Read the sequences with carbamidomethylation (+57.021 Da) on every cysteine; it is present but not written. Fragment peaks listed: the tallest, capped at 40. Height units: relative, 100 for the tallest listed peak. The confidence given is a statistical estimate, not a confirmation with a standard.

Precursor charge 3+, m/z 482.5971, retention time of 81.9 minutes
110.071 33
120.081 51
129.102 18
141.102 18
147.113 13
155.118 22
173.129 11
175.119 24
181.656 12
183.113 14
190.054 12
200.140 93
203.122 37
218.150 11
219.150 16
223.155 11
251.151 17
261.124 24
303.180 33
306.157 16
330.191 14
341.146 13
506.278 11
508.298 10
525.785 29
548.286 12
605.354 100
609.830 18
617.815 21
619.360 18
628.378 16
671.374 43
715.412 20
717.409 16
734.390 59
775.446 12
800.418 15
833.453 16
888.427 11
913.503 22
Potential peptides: {"NIPAHLEPQDLAK": 0.99}
Chemical formula: C64H104N18O20
Monoisotopic mass: 1444.7674 Da
Precursor error: +1.4 ppm
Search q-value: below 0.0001
Protein: ATPase BagA (bagA, P9WKX5)
Protein's organism: Mycobacterium tuberculosis
Residues the ladder does not order: N1-I2, P3-A4, P8-L11
Matched peaks: 110.071 -> immonium H, 129.102 -> y1-H2O, 147.113 -> y1, 200.140 -> a2, 218.150 -> y2, 306.157 -> internal-PAH, 341.146 -> internal-PQD, 525.785 -> y9++, 548.286 -> internal-PAHLE, 609.830 -> y11++, 671.374 -> y6, 800.418 -> y7, 913.503 -> y8
Likely co-fragmented peptide: MVDLMISR, 2+, precursor 482.75. Ions: 175.119 -> y1, 506.278 -> y4, 619.360 -> y5, 734.390 -> y6, 833.453 -> y7

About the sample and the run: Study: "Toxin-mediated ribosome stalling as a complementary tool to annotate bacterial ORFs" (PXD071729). Derived from Mycobacterium tuberculosis H37Rv. enzyme=trypsin. Note that the instrument was Orbitrap Eclipse.